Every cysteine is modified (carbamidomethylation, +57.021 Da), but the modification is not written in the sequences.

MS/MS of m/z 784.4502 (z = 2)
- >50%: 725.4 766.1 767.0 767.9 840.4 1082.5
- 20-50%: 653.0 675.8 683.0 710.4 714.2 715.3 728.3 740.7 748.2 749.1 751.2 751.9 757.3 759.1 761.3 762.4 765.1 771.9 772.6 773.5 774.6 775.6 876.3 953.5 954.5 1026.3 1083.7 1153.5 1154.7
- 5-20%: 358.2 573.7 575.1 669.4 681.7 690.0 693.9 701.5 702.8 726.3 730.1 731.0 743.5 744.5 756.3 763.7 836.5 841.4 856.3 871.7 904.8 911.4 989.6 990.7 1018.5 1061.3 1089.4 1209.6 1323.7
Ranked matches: {"LTSLAEIDPLASLPK": "probable, 90%"}
Modified residues: none
Monoisotopic mass: 1566.8869 Da
Mass error: -0.7 ppm
Share of listed intensity explained: 28%
Cleavages seen: 5 of 14
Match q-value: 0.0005
Measured neutral mass: 1566.886 Da
Residues the ladder does not order: L1-L4, P9-K15
Ion assignments: 725.4: y7; 840.4: y8; 953.5: y9; 1082.5: y10; 1153.5: y11; 728.3: b7; 710.4: b7-H2O; 775.6: parent-H2O++; 726.3: y7 iso1; 841.4: y8 iso1; 954.5: y9 iso1; 1083.7: y10 iso1; 1154.7: y11 iso1

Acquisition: Peptides were produced with trypsin as the protease. Dissociation method: CID. Expect fragment mass errors of up to 0.5 m/z.